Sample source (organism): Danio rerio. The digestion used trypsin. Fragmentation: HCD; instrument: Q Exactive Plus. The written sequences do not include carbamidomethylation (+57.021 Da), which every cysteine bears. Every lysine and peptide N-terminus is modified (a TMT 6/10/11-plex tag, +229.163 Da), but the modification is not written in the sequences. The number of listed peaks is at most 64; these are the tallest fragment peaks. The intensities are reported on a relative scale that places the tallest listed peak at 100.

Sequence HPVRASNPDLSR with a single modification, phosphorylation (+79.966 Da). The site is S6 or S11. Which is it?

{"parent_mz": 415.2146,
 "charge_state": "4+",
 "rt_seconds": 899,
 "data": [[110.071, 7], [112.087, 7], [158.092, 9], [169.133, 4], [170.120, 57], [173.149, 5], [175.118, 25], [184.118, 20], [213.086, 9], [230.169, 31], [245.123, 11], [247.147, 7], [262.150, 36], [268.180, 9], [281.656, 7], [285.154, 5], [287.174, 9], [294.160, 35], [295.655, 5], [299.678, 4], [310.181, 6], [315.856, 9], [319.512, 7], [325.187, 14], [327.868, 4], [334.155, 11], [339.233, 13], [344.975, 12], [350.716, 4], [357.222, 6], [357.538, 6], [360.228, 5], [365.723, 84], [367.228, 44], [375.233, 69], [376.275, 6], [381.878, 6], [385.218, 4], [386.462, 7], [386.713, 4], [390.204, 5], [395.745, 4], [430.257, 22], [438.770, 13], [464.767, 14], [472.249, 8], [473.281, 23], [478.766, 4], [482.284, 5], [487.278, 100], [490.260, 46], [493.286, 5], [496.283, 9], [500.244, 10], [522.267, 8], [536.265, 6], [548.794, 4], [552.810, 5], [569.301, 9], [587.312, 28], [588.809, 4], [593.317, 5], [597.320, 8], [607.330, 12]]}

Position of the modification: S6. Written out: HPVRAS(+79.97)NPDLSR. Checked against y2 at 262.150, y3 at 375.233 and y4 at 490.260: S6 fits, no fit for S11.

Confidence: very strong
Annotated peaks: 175.118: y1; 262.150: y2; 375.233: y3; 490.260: y4; 587.312: y5; 294.160: y5^2+; 367.228: b1; 184.118: b1^2+; 360.228: b4^2+; 395.745: b5^2+; 536.265: b7^2+; 158.092: y1-NH3; 245.123: y2-NH3; 357.222: y3-H2O; 472.249: y4-H2O; 569.301: y5-H2O; 285.154: y5-H2O^2+; 548.794: y10-H3PO4^2+; 597.320: y11-H3PO4^2+; 430.257: b6-H3PO4^2+; 487.278: b7-H3PO4^2+; 593.317: b9-H3PO4^2+; 339.233: a1; 213.086: internal-PD; 110.071: H immonium; 112.087: R-NH3 immonium; 230.169: cleaved tag